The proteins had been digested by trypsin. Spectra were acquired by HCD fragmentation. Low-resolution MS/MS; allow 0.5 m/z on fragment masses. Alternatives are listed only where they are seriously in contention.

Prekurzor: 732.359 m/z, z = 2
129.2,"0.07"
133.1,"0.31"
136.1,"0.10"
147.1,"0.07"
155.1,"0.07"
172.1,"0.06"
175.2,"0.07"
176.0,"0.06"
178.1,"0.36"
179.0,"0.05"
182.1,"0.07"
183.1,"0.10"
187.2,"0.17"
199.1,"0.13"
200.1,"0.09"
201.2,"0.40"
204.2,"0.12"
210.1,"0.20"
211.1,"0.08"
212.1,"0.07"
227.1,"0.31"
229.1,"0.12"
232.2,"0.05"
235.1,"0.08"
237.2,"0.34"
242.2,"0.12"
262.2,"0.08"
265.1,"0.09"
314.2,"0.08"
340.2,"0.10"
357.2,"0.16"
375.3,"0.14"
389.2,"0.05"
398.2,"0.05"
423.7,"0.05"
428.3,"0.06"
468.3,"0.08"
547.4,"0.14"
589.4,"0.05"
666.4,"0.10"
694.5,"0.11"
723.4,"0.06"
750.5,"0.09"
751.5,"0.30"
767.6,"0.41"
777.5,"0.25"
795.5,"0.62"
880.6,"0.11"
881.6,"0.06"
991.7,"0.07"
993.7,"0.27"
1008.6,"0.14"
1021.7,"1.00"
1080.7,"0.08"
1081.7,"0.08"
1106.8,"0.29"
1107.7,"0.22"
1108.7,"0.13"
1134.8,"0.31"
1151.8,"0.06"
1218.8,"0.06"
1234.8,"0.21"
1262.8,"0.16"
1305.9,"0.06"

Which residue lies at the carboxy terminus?
R (arginine).

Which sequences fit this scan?
DIQVQENFDLSR (firm, 99%)

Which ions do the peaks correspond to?
201.2 a2
751.5 y6
357.2 b3
1008.6 y8
375.3 y3
229.1 b2
880.6 y7
340.2 b3-NH3
262.2 y2
175.2 y1
991.7 y8-NH3
723.4 prec-H2O^2
428.3 a4
881.6 y7+i
1218.8 y10-NH3

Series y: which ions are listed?
y1, y2, y3, y6, y7 and y8.

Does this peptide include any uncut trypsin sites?
Count: 0.

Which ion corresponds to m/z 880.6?
m/z 880.6: y7, the last 7 residues (ENFDLSR), charge 1+.

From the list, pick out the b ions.
b2 and b3.